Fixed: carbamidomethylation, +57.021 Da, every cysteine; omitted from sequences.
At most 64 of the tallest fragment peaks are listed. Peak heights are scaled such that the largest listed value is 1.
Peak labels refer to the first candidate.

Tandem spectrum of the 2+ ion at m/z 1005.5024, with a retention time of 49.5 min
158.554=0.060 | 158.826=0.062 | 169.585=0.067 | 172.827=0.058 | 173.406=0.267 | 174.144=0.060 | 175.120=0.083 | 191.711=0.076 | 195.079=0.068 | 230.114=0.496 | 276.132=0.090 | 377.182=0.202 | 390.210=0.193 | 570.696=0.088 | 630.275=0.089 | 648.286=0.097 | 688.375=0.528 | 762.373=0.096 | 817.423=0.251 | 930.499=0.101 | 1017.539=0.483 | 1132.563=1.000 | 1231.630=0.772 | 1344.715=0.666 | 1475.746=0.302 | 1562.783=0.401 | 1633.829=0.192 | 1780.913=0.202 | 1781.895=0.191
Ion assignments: 175.120 y1 +R, 390.210 y3 +SQ, 688.375 y6 +GQL, 817.423 y7 +E, 930.499 y8 +L, 1017.539 y9 +S, 1132.563 y10 +D, 1231.630 y11 +V, 1344.715 y12 +L, 1475.746 y13 +M, 1562.783 y14 +S, 1633.829 y15 +A, 1780.913 y16 +F, 230.114 b2 +TQ, 377.182 b3 +F, 648.286 b6-H2O
Interpretation: TQFASMLVDSLEGQLSQR [firm]
Modified residues: none
Formula: C85H140N24O30S
Calculated monoisotopic mass: 2008.9888 Da
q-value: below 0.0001
Source protein: Diacetyl reductase [(S)-acetoin forming] (budC, A0A0D8FRR9)
Protein's organism: Ferrimicrobium acidiphilum
Order not fixed by the main ion series: T1-Q2, G13-L15, S16-Q17

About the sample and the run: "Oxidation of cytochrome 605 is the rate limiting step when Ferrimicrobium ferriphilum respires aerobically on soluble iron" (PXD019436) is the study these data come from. In terms of species, the sample is from Ferrimicrobium acidiphilum DSM 19497. Sample conditions: strain: DSM 19497; material: cells. The proteins underwent trypsin digestion. The peptide ions were fragmented by HCD; the mass spectrometer was Orbitrap Fusion.